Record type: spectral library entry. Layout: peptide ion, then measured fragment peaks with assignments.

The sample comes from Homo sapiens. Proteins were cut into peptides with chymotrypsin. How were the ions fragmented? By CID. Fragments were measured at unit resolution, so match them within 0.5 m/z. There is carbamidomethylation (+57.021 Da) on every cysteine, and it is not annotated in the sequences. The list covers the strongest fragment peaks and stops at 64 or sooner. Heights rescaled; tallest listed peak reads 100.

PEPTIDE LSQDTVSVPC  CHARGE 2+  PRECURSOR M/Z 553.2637
229.11 | 14
276.12 | 56 [y2]
277.08 | 6
326.29 | 52
349.21 | 8
370.28 | 7
374.96 | 7
388.22 | 8
444.24 | 6
453.44 | 28
462.19 | 20 [y4]
463.24 | 8 [y4 M+1]
470.76 | 7
482.12 | 6
487.70 | 9
488.41 | 6
497.72 | 6
501.22 | 9
503.91 | 15
504.66 | 14
506.26 | 80
507.22 | 27
508.13 | 6
510.05 | 14
527.87 | 10
531.00 | 8
532.15 | 8
533.05 | 9
534.13 | 6
535.50 | 18
536.35 | 20
538.40 | 9
541.94 | 75
544.57 | 50 [precursor-H2O++]
545.28 | 24 [b5]
546.75 | 7
547.63 | 17
582.28 | 8
600.37 | 47
601.31 | 20
644.27 | 21 [b6]
645.35 | 13
662.38 | 8 [y6]
663.32 | 6
678.34 | 11
697.84 | 8
701.81 | 6
706.73 | 19
707.58 | 10
713.97 | 25
715.08 | 8
715.95 | 100
716.77 | 20
731.56 | 9
739.20 | 7
755.49 | 18
763.77 | 6
764.56 | 65
765.49 | 12
777.27 | 7 [y7]
812.38 | 11 [b8-H2O]
813.40 | 6
830.46 | 46 [b8]
831.45 | 28 [b8 M+1]
Confidence in the match: confident, 99%

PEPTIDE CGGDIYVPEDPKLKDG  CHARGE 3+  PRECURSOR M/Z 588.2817
226.17 | 5
263.10 | 61
264.16 | 53
297.25 | 28
298.17 | 27
325.22 | 38
326.17 | 38
329.29 | 16 [y6++]
342.10 | 5
390.12 | 8 [b4]
422.30 | 5
423.22 | 15
429.23 | 5
431.22 | 17
432.27 | 40 [y4]
457.24 | 11
473.30 | 5
475.16 | 5
481.01 | 7
484.37 | 11
486.52 | 10
489.14 | 9
499.91 | 100 [y9++]
503.29 | 9 [b5]
513.04 | 10
514.60 | 13
522.41 | 17
531.37 | 7
542.14 | 8
544.14 | 8
549.55 | 23 [y10++]
553.32 | 10
566.61 | 6
567.49 | 5
570.35 | 45
571.52 | 11
576.03 | 6
579.14 | 31
579.85 | 13
582.24 | 16
630.93 | 24 [y11++]
655.41 | 5
657.43 | 8 [y6]
666.26 | 14 [b6 or b12++]
667.40 | 5
687.55 | 14 [y12++]
692.33 | 5
696.27 | 7
720.54 | 7
744.68 | 7
747.24 | 5 [b7-H2O]
765.37 | 13 [b7]
773.11 | 32 [y14++]
774.11 | 6
808.53 | 6
816.29 | 5
829.66 | 10
844.45 | 5
930.51 | 5
931.48 | 5
972.54 | 8
973.49 | 5
998.52 | 30 [y9]
999.51 | 7 [y9 M+1]
Confidence in the match: confident, 99%

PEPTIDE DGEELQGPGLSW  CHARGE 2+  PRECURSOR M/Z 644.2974
292.19 | 16 [y2]
431.16 | 11 [b4]
446.21 | 10
521.49 | 12
522.36 | 11
531.16 | 14
544.20 | 17 [b5]
554.88 | 14
559.25 | 10 [y5]
562.40 | 10
564.53 | 10
568.54 | 11
570.37 | 10
571.21 | 17
578.67 | 60
579.45 | 49
581.05 | 12
582.31 | 10
589.27 | 10
594.78 | 32
598.41 | 12
603.66 | 27
604.75 | 11
606.92 | 14
616.31 | 63 [y6]
617.32 | 33 [y6 M+1]
623.33 | 10
626.62 | 25
627.44 | 21
632.38 | 14
633.17 | 100
635.58 | 87 [precursor-H2O++]
636.32 | 29
637.35 | 12
670.24 | 11
672.30 | 41 [b6]
673.26 | 18 [b6 M+1]
694.92 | 33
714.67 | 13
725.66 | 11
729.18 | 12
743.13 | 12
744.32 | 17 [y7]
745.29 | 12
749.99 | 24
754.30 | 51
755.40 | 10
765.22 | 11
766.23 | 32
773.54 | 24
791.11 | 12
815.91 | 13
826.28 | 12 [b8]
827.36 | 11
834.59 | 10
852.42 | 15
858.44 | 13
893.30 | 19
900.89 | 18
901.86 | 15
926.33 | 26
996.47 | 21 [b10]
997.51 | 13 [b10 M+1]
1043.45 | 16
Confidence in the match: confident, 99%